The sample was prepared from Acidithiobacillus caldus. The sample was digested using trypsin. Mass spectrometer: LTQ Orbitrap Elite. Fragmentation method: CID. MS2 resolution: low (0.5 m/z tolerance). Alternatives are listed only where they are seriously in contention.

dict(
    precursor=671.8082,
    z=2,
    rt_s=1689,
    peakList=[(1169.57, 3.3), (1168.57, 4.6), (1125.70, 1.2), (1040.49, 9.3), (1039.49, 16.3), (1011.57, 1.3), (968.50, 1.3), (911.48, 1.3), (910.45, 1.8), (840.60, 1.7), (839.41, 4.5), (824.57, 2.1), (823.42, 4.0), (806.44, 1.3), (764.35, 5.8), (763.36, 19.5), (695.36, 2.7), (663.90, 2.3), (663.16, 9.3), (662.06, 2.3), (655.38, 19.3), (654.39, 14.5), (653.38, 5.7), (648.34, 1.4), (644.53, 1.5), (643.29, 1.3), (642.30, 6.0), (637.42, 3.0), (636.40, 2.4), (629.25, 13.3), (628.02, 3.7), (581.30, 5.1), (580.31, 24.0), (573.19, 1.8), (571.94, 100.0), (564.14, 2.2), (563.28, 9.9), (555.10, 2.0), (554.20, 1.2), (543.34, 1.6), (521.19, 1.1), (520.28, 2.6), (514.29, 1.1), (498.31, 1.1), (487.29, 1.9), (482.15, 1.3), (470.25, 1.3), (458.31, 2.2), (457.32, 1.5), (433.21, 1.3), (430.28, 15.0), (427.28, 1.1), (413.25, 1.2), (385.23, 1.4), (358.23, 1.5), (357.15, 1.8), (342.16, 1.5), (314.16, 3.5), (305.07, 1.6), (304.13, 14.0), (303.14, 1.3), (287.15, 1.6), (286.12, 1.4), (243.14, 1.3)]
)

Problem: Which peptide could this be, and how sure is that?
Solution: AEYRQDFEER (confident)

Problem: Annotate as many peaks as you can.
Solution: 304.13: y2, 520.28: b4, 521.19: b4 iso1, 563.28: y4-NH3, 564.14: y4-NH3 iso1, 571.94: y8^2, 580.31: y4, 581.30: y4 iso1, 636.40: y9^2, 663.16: parent-H2O^2, 695.36: y5, 763.36: b6, 764.35: b6 iso1, 823.42: y6, 824.57: y6 iso1, 1039.49: b8, 1040.49: b8 iso1, 1168.57: b9, 1169.57: b9 iso1